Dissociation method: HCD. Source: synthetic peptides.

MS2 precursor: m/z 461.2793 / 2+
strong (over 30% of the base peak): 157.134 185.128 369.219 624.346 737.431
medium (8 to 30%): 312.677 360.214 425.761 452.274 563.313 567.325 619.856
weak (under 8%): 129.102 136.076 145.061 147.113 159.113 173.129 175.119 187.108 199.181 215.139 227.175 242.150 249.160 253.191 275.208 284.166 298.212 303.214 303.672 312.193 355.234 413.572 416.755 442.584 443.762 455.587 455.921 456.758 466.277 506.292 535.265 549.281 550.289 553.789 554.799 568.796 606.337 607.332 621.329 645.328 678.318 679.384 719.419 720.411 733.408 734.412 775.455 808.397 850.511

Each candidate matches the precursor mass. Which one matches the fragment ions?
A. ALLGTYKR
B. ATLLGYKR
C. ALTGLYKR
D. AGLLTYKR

Candidate A. How many b and y ions does each candidate match? 14 for A, 5 for B, 8 for C and 9 for D.

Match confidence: 99%
Fragment ions: 175.12 y1 +R | 303.21 y2 +K | 466.28 y3 +Y | 567.33 y4 +T | 284.17 y4(2+) | 624.35 y5 +G | 312.68 y5(2+) | 737.43 y6 +L | 369.22 y6(2+) | 850.51 y7 +L | 425.76 y7(2+) | 185.13 b2 +AL | 298.21 b3 +L | 355.23 b4 +G | 606.34 y5-H2O | 303.67 y5-H2O(2+) | 719.42 y6-H2O | 360.21 y6-H2O(2+) | 416.76 y7-H2O(2+) | 157.13 a2 | 452.27 parent-H2O(2+) | 199.18 internal LL-CO | 227.18 internal LL | 136.08 Imm-Y